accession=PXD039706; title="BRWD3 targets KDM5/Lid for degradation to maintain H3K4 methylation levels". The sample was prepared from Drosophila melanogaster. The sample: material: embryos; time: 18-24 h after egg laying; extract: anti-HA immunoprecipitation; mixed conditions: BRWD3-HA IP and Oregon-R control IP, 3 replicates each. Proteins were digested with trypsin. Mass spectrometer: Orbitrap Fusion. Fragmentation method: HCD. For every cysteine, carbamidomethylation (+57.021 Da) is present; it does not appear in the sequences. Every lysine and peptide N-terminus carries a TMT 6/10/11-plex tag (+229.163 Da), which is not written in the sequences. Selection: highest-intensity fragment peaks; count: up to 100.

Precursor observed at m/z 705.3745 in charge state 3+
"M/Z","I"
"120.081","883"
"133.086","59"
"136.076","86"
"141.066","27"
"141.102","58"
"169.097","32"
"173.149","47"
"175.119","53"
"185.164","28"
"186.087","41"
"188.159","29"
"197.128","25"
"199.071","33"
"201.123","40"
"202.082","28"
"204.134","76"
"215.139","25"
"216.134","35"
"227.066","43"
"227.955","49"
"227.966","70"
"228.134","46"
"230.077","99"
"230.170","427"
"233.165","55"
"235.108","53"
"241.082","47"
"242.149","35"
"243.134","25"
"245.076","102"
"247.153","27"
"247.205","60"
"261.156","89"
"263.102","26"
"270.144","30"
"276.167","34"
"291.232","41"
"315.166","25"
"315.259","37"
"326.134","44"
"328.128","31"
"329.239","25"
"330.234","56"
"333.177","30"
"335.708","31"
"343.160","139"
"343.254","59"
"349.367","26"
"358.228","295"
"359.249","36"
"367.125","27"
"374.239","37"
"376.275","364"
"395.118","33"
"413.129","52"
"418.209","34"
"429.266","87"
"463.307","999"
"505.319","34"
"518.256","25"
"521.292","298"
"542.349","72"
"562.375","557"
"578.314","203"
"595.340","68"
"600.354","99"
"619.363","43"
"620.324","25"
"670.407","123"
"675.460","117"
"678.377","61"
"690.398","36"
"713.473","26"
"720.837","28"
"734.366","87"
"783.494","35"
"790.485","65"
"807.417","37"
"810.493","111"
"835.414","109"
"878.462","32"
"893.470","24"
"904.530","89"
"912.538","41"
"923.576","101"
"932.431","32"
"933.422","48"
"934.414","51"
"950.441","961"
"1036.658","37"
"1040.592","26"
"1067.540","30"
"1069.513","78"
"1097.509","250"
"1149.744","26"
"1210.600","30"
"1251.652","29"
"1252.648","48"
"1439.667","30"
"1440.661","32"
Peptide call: QYGQEDFLNDLVSK
Estimated probability: 0.99
Competing matches: n/a
Elemental formula: C89[13C]8H150N20[15N]2O30 | Backbone bonds with an ion: 12 of 13 | Source protein: T-complex protein 1 subunit theta (CCT8, Q7K3J0) | Protein's organism: Drosophila melanogaster | Neutral mass: 2113.102 Da | Order not fixed by the main ion series: Q4-E5
Peak identities: 376.275: y1, 463.307: y2, 562.375: y3, 675.460: y4, 790.485: y5, 904.530: y6, 358.228: b1, 521.292: b2, 578.314: b3, 835.414: b5, 950.441: b6, 1097.509: b7, 1210.600: b8, 1439.667: b10, 359.249: y1-NH3, 932.431: b6-H2O, 933.422: b6-NH3, 330.234: a1, 807.417: a5, 1069.513: a7, 186.087: internal GQ, 202.082: internal ND-CO, 227.066: internal ED-H2O, 228.134: internal LN, 230.077: internal ND, 235.108: internal DF-CO, 245.076: internal ED, 263.102: internal DF, 343.160: internal LND, 120.081: imm F, 136.076: imm Y, 230.170: tag ion, 1440.661: b10 isotope